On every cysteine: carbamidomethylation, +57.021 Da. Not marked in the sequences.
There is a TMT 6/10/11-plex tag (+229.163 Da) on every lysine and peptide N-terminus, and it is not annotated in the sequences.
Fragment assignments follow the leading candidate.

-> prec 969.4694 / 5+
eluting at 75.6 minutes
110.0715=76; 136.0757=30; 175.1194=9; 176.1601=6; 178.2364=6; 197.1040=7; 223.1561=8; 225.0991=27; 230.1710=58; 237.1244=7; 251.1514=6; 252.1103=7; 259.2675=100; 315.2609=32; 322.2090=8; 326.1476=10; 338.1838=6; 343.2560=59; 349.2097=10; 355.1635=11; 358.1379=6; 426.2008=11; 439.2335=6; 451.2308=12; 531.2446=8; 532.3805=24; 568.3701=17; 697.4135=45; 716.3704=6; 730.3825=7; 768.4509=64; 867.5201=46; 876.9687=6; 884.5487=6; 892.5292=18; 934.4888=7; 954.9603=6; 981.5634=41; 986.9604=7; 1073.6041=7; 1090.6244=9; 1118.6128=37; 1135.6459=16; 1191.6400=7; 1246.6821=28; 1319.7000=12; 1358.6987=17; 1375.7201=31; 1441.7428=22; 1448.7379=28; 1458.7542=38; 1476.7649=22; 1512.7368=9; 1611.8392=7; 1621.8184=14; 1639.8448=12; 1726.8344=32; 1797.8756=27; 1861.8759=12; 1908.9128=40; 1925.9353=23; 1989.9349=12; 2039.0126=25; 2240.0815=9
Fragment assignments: 175.1194 [y1 +R]; 532.3805 [y2 +K]; 343.2560 [b1 +L]; 568.3701 [b3 +PQ]; 697.4135 [b4 +E]; 768.4509 [b5 +A]; 867.5201 [b6 +V]; 981.5634 [b7 +N]; 1118.6128 [b8 +H]; 1246.6821 [b9 +Q]; 1375.7201 [b10 +E]; 1476.7649 [b11 +T]; 1639.8448 [b12 +Y]; 876.9687 [b13 2+ +L]; 892.5292 [y5-CH4SO]; 1512.7368 [y10-CH4SO]; 1861.8759 [y13-CH4SO]; 1989.9349 [y14-CH4SO]; 2240.0815 [y16-CH4SO]; 1358.6987 [b10-NH3]; 1458.7542 [b11-H2O]; 730.3825 [b11-NH3 2+]; 1621.8184 [b12-H2O]; 315.2609 [a1]; 1090.6244 [a8]; 1611.8392 [a12]; 197.1040 [int SH-CO]; 223.1561 [int HI-CO]; 225.0991 [int SH]; 251.1514 [int HI]; 252.1103 [int NH]; 326.1476 [int TSH]; 338.1838 [int SHI]; 355.1635 [int PQE]; 358.1379 [int NQD]; 426.2008 [int PQEA]; 439.2335 [int LTSH]; 110.0715 [immonium H]; 136.0757 [immonium Y]; 230.1710 [whole tag]
ID: LPQEAVNHQETYLNQDELTSHIQAYDEQM(+15.99)SEYM(+15.99)NKR
Assignment confidence: 0.90
Lower-ranked matches: none
Modifications: oxidation on M29 and oxidation on M33
Elemental formula: C201[13C]8H322N54[15N]2O72S2
Calculated monoisotopic mass: 4842.2907 Da
Precursor error: +4.1 ppm
Matched intensity: 68%
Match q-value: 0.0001
Source protein: FMN reductase [NAD(P)H] (nfrA2, P94424)
Position in protein: 176-211
Protein's organism: Bacillus subtilis
Stretches of unproven order: P2-Q3, N14-N34

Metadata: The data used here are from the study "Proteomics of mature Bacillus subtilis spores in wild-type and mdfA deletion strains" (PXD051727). The sample originates from Bacillus subtilis PY79. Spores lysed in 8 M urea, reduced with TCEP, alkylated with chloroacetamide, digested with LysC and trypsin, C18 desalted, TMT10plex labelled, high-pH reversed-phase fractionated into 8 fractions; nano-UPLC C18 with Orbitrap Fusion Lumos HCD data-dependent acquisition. Sample details: strain: PY79; material: mature spores; extract: high pH reversed-phase peptide fraction; fraction: 3. Proteolysis: trypsin.